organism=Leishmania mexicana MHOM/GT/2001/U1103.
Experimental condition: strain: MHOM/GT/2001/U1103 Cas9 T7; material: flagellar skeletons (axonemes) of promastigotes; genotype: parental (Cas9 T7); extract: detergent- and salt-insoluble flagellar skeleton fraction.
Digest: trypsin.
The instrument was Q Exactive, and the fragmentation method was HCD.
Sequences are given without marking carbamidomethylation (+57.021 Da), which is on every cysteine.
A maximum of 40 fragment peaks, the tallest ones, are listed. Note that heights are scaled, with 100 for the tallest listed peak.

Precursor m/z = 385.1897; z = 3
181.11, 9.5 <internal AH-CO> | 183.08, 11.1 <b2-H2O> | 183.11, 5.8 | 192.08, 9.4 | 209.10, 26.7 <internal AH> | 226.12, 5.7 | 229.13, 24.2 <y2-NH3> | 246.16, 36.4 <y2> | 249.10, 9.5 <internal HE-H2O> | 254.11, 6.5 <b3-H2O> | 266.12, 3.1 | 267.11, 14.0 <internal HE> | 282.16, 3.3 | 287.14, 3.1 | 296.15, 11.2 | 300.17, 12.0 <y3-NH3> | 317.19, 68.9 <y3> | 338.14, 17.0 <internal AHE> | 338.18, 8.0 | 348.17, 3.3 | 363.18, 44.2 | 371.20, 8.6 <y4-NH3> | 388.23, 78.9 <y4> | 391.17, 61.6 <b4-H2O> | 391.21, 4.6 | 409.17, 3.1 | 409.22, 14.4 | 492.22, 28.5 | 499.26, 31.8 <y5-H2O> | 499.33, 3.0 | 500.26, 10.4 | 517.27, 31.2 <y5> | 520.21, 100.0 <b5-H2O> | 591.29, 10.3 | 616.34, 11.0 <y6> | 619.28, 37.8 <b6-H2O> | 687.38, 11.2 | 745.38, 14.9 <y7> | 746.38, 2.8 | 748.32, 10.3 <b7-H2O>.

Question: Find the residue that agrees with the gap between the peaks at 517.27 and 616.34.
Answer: The distance between the peaks is 99.07, which fits the residue mass of valine (V), 99.07.

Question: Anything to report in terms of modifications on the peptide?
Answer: None.

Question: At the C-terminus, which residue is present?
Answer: Arginine (R).

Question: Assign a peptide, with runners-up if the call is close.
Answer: EAAHEVEAAAR - very likely

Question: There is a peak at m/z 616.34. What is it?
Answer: At m/z 616.34 the ion is y6, which denotes the last 6 residues (VEAAAR), charge 1+.

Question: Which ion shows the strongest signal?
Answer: The peak at m/z 520.21 is the ion b5-H2O, which here means the first 5 residues (EAAHE), charge 1+ after loss of water.